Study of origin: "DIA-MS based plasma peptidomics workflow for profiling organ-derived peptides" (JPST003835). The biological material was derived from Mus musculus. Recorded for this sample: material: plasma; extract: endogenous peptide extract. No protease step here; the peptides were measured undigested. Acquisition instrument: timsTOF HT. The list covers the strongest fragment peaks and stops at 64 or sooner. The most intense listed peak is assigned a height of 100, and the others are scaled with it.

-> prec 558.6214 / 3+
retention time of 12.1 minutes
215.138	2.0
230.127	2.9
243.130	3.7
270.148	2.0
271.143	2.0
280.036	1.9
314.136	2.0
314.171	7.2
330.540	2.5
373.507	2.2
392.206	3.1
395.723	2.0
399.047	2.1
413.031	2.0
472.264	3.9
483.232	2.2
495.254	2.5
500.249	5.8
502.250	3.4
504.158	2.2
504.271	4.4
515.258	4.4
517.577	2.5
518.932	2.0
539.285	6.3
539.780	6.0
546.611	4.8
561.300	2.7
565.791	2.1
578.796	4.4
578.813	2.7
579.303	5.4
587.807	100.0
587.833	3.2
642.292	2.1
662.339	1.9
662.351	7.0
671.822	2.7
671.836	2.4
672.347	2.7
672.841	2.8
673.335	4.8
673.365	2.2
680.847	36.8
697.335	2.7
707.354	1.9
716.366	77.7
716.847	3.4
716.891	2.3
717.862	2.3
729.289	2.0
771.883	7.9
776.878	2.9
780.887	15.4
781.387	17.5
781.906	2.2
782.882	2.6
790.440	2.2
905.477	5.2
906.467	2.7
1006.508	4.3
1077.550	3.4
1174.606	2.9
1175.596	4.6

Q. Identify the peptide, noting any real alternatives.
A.
- LEAWPATDKTKREE (confidence 99%)

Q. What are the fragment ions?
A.
ion	m/z
y(4)	561.300
y(5)	662.351
y(6)	790.440
y(6)++	395.723
y(7)	905.477
y(8)	1006.508
y(9)	1077.550
y(9)++	539.285
y(10)	1174.606
y(10)++	587.807
y(11)++	680.847
y(12)++	716.366
y(13)++	780.887
b(2)	243.130
b(3)	314.171
b(4)	500.249
y(8)-NH3++	495.254
y(10)-H2O++	578.796
y(11)-H2O++	671.836
y(12)-H2O++	707.354
y(13)-H2O++	771.883
b(5)-H2O	579.303
a(2)	215.138
y(13)++ 13C	781.387